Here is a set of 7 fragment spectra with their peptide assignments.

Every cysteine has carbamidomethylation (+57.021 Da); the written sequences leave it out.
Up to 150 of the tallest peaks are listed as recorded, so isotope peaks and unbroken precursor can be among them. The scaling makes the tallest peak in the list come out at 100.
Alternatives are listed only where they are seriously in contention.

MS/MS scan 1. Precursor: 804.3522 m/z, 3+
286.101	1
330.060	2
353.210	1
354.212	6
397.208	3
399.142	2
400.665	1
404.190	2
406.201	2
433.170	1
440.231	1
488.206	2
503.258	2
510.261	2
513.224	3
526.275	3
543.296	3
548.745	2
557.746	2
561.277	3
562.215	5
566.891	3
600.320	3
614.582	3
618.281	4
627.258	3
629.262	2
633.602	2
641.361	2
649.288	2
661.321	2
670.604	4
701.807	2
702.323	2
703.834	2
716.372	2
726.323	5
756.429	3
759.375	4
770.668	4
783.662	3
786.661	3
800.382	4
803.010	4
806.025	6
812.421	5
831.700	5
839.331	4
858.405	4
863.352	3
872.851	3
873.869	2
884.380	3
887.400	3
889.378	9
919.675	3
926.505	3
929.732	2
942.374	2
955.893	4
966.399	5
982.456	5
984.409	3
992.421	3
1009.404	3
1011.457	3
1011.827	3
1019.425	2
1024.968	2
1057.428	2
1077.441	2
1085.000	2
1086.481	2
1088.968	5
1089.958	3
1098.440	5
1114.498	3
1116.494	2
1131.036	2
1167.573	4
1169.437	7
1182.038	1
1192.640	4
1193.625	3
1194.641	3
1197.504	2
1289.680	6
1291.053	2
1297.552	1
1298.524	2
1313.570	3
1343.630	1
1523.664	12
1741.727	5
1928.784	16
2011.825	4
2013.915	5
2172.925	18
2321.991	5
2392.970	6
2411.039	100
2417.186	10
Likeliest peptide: THCIDVYPQKCFDEDVNDR 99%
Calculated monoisotopic mass: 2410.0318 Da
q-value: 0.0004
Order not shown by the fragments: I4-D5, P8-Q9, F12-E14, N17-R19
Fragment annotation: 399.142 b3, 404.190 y3, 503.258 y4, 548.745 b9-H2O^2+, 557.746 b9^2+, 618.281 y5, 627.258 b5, 649.288 y10^2+, 701.807 b11^2+, 726.323 b6, 770.668 y18^3+, 884.380 y14-NH3^2+, 889.378 b7, 1009.404 y8, 1114.498 b9, 1169.437 y9, 1297.552 y10, 2172.925 y17, 2411.039 p

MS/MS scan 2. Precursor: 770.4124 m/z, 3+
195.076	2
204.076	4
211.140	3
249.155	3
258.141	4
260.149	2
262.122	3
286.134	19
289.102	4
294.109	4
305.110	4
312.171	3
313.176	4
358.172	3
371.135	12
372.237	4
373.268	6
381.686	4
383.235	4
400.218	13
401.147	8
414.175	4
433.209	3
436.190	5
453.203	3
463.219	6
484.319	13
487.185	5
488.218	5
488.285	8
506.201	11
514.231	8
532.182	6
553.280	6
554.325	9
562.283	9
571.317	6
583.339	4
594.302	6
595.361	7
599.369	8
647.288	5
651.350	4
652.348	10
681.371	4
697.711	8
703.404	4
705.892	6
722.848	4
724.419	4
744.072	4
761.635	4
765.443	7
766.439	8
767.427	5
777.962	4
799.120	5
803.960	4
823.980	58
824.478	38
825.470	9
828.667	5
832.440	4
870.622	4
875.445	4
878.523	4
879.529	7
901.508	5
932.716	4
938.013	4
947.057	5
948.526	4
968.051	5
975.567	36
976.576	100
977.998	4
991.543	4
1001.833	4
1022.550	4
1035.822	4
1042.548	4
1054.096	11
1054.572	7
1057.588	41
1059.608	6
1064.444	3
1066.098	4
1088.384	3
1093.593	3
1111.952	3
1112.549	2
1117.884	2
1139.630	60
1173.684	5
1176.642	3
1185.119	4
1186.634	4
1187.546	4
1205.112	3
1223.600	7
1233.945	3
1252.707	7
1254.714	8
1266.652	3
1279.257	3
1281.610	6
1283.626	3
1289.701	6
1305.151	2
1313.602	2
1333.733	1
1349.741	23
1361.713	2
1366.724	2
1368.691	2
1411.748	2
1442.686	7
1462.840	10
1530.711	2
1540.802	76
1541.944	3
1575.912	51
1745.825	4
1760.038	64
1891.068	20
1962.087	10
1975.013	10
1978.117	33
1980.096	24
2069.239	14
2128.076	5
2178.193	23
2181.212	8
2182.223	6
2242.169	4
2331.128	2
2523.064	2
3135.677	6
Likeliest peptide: MAESMLAILCHILRGEPVIR 99%
Calculated monoisotopic mass: 2308.2218 Da
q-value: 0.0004
Order not shown by the fragments: H11-E16, P17-R20
Fragment annotation: 401.147 b4-H2O, 484.319 y4, 532.182 b5-H2O, 595.361 y10^2+, 823.980 y14^2+, 824.478 y14^2+ isotope, 1054.096 y18^2+, 1349.741 y11, 1462.840 y12, 1575.912 y13, 1760.038 y15, 1891.068 y16, 1978.117 y17, 2178.193 y19

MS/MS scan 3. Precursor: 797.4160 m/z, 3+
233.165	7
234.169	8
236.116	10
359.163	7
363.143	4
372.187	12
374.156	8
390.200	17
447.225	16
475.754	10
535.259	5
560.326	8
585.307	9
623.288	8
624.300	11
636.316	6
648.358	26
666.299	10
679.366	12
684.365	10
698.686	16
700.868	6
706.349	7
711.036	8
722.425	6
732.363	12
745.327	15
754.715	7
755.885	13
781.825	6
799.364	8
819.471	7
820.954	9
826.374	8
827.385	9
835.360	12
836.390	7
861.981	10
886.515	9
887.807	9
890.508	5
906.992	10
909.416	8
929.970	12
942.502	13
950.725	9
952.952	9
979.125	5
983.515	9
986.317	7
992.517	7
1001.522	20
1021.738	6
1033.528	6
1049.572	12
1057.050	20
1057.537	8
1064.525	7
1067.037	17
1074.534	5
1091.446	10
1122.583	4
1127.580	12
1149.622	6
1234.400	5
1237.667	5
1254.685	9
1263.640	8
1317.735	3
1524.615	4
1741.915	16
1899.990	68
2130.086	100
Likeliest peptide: FIETSATLQHNVTELFEGVVR 90%
Calculated monoisotopic mass: 2389.2278 Da
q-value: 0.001
Order not shown by the fragments: F1-I2, L8-V12, T13-E14, L15-R21
Fragment annotation: 233.165 a2, 372.187 b3-H2O, 390.200 b3, 447.225 int(LFEG), 732.363 b7-H2O, 755.885 y13-NH3^2+, 819.471 y7, 820.954 y14^2+, 906.992 y16^2+, 992.517 y18-NH3^2+, 1049.572 y9, 1057.050 y19-NH3^2+, 1741.915 y15, 1899.990 y17, 2130.086 y19

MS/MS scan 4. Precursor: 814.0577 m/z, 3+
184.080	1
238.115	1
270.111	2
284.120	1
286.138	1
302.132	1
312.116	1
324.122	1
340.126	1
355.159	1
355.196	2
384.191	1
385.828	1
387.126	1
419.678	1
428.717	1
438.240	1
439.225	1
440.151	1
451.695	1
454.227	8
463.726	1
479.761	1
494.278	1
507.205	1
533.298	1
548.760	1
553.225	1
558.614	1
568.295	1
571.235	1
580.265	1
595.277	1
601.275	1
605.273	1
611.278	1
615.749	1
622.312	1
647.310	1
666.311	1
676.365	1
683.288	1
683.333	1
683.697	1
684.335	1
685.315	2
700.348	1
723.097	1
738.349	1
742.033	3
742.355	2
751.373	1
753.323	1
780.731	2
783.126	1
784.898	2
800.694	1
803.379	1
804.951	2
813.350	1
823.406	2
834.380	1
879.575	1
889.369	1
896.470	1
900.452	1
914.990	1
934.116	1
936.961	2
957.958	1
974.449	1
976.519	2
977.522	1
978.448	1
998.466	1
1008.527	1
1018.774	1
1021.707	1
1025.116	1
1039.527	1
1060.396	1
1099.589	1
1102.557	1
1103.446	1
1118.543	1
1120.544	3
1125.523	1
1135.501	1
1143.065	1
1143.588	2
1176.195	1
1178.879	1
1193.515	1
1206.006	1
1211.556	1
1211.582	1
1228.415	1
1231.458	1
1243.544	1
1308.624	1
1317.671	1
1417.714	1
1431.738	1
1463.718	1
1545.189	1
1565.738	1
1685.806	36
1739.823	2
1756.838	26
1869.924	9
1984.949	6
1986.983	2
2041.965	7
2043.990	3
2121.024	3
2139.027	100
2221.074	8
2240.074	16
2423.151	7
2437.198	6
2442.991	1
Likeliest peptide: EATPGDIAPYTIPEEDRHCIR 90%
Calculated monoisotopic mass: 2439.1489 Da
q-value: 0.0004
Order not shown by the fragments: E1-A2, P9-I12, P13-E15, D16-R21
Fragment annotation: 284.120 b3-H2O, 286.138 int(GDI), 302.132 b3, 428.717 y6^2+, 454.227 int(PGDIA), 553.225 b6-H2O, 571.235 b6, 666.311 b7-H2O, 1120.544 y19^2+, 1211.556 y9, 1211.582 b12-H2O, 1685.806 y13, 1739.823 y14-NH3, 1756.838 y14, 1869.924 y15, 1984.949 y16, 2041.965 y17, 2121.024 y18-H2O, 2139.027 y18, 2240.074 y19

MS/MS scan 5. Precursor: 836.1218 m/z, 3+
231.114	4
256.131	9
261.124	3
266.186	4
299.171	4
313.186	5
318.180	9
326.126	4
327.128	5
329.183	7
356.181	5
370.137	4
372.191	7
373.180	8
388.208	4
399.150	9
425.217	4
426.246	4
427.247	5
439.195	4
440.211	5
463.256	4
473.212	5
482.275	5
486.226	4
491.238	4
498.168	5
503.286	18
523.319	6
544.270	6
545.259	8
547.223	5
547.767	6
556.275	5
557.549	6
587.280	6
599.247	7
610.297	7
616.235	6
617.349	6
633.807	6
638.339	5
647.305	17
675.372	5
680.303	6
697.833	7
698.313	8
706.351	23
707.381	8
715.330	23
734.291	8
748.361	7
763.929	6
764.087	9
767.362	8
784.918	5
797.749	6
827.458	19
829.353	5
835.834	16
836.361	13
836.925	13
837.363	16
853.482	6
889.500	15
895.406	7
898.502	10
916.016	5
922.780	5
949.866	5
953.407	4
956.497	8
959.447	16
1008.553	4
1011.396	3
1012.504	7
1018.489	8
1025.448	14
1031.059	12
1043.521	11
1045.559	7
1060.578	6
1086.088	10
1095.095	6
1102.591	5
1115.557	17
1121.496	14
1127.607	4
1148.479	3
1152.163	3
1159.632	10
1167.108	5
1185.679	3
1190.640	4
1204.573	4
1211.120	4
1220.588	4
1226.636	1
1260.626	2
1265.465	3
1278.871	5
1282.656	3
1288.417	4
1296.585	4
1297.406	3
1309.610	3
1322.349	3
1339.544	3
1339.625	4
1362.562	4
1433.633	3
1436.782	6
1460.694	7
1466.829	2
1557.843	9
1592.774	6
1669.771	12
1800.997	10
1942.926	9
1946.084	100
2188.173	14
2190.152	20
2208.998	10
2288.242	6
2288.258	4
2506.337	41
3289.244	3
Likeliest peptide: AFVQDPAPSKPLVLSLHGWTGTGK 90%
Calculated monoisotopic mass: 2505.3380 Da
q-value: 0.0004
Order not shown by the fragments: A1-F2, P6-A7, P8-L14, L16-H17, G18-W19, T20-K24
Fragment annotation: 256.131 int(APS), 313.186 int(PSK), 318.180 b3, 440.211 int(VQDP), 463.256 y5, 523.319 int(PSKPL), 706.351 y7, 889.500 y17^2+, 916.016 y18-H2O^2+, 956.497 y9, 1031.059 y20^2+, 1043.521 y10, 1086.088 y21-H2O^2+, 1095.095 y21^2+, 1800.997 b17, 1946.084 y19, 2288.242 y22, 2506.337 p

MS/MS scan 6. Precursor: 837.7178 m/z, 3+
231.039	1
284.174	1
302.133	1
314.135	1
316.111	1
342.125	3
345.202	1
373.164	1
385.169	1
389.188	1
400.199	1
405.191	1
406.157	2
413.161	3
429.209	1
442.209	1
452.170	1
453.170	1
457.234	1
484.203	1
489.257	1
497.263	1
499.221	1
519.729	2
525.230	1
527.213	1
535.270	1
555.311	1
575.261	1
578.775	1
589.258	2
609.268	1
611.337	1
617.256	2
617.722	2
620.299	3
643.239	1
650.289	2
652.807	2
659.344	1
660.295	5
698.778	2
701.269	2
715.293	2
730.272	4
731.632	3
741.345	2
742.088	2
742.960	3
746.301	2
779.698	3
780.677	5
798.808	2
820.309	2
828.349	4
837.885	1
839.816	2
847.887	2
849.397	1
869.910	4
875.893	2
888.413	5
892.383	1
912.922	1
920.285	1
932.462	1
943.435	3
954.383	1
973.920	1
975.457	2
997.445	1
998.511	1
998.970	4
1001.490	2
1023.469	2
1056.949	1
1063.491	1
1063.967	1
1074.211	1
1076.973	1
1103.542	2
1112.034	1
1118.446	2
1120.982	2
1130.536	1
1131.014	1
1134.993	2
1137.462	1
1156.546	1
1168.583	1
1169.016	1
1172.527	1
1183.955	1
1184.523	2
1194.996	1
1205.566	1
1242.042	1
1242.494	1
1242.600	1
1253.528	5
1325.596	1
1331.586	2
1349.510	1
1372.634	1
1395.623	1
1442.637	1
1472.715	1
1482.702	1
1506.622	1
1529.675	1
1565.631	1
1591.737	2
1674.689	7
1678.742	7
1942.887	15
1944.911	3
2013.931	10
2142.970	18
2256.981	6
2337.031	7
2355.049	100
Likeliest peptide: GVPDEAGFEQQNHTLEVDSSSHK 99%
Calculated monoisotopic mass: 2510.1310 Da
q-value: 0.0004
Order not shown by the fragments: G1-V2, P3-D4, E9-Q10, Q11-N12, H13-T14, E16-V17, D18-S21, H22-K23
Fragment annotation: 284.174 y2, 302.133 int(VDS), 316.111 int(DEA), 617.256 int(PDEAGF), 620.299 y11^2+, 660.295 y6, 741.345 y13^2+, 869.910 y15^2+, 888.413 y8, 943.435 y16^2+, 998.970 y18-NH3^2+, 1001.490 y9, 1063.491 y19-NH3^2+, 1120.982 y20-NH3^2+, 1169.016 y21-H2O^2+, 1591.737 y14-H2O, 1942.887 y17, 2013.931 y18, 2142.970 y19, 2337.031 y21-H2O, 2355.049 y21

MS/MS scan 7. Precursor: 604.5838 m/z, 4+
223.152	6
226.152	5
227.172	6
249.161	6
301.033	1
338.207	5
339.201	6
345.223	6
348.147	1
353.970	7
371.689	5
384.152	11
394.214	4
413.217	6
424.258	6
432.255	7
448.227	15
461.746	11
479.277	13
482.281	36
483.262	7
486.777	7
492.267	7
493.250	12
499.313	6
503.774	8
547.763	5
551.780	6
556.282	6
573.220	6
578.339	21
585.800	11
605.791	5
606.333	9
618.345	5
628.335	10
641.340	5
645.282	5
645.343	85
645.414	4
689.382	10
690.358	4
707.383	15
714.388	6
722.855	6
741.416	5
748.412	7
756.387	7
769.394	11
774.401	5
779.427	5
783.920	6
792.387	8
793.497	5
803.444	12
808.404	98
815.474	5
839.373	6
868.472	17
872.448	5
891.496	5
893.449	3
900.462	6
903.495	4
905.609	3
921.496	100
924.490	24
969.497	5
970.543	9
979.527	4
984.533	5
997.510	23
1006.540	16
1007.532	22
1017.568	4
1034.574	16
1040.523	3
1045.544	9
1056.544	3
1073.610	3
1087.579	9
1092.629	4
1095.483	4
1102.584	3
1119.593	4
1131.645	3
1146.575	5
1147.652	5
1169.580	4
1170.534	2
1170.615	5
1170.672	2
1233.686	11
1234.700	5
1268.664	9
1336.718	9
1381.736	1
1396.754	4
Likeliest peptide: VYLAGHNITLADILLYYGLHR 90%
Calculated monoisotopic mass: 2414.3111 Da
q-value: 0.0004
Order not shown by the fragments: V1-H6, N7-I8, L10-D12, G18-R21
Fragment annotation: 384.152 int(YYG), 482.281 y4, 641.340 b6, 645.343 y5, 808.404 y6, 868.472 b8, 921.496 y7, 969.497 b9, 1017.568 y8-NH3, 1034.574 y8, 1147.652 y9, 1268.664 b12, 1381.736 b13

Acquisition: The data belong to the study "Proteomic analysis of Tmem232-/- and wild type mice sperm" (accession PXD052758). Species: Mus musculus. Proteolytic enzyme: trypsin. Instrument used: timsTOF Pro. Charge deconvolution was applied to those fragments whose charge was readable.